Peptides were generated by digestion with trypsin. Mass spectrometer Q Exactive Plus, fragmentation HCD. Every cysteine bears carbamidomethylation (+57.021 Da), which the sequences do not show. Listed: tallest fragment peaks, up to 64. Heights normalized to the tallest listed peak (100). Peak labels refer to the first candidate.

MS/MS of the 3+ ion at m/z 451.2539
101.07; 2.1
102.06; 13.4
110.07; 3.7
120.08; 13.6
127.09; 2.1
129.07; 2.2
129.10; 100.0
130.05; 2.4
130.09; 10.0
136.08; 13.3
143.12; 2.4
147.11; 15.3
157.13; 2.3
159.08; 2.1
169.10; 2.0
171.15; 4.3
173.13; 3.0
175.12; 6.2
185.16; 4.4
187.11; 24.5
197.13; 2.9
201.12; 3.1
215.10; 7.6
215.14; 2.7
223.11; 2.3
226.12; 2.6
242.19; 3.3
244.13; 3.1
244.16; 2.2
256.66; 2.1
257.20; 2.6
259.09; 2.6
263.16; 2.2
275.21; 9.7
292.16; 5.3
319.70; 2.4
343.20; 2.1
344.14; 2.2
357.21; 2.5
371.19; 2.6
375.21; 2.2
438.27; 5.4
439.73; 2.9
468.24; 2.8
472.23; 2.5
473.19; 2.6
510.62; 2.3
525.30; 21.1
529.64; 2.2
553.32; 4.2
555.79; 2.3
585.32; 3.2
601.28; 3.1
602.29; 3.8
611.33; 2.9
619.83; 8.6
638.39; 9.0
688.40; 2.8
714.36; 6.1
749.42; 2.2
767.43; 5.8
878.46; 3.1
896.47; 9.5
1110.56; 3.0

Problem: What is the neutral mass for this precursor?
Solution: 1350.740 Da, obtained as 3 × (m/z − 1.00728).

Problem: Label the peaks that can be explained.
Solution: 102.06 is E immonium; 129.10 is y1-H2O; 130.09 is y1-NH3; 136.08 is Y immonium; 147.11 is y1; 242.19 is b2; 257.20 is y2-H2O; 263.16 is y4^2+; 275.21 is y2; 319.70 is y5^2+; 343.20 is KDV internal; 344.14 is DVE internal; 357.21 is b3; 375.21 is y6-H2O^2+; 438.27 is y3; 439.73 is y7-H2O^2+; 473.19 is DVEE internal; 525.30 is y4; 555.79 is y9^2+; 585.32 is b5; 619.83 is y10^2+; 638.39 is y5; 714.36 is b6; 749.42 is y6-H2O; 767.43 is y6; 878.46 is y7-H2O; 896.47 is y7; 1110.56 is y9

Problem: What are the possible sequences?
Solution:
  IKDVEELSYKK [0.99]